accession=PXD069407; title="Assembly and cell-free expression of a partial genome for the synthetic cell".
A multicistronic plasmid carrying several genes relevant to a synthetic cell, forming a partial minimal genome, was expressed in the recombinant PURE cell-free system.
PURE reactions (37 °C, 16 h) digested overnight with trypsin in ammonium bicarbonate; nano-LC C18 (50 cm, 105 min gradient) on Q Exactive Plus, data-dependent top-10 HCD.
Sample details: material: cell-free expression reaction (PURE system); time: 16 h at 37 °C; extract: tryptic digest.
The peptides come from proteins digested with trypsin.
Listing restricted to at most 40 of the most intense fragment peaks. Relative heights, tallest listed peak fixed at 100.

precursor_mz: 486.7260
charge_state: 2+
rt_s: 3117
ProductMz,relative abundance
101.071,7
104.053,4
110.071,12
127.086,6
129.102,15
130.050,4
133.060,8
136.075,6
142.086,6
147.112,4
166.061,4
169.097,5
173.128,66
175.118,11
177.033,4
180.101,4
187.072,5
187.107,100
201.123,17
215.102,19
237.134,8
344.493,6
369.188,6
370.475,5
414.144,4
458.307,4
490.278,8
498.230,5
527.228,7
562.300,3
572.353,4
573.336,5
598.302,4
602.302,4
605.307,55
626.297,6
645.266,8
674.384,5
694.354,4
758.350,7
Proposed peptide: DVLM[Oxidation]EHVN
Probability: 0.85
Runners-up: -
Elemental formula: C40H65N11O15S | Share of listed intensity explained: 39% | Bond coverage: 5 of 7 | Protein: Glycerol-3-phosphate acyltransferase (plsB, P58130) | Peptide ends: one end was not made by the enzyme
Assigned peaks: 104.05: imm(M), 110.07: imm(H), 133.06: y1, 187.11: a2, 215.10: b2, 369.19: y3, 414.14: internal M[Oxidation]EH, 498.23: y4, 527.23: internal LM[Oxidation]EH, 645.27: y5, 694.35: y6-CH4SO, 758.35: y6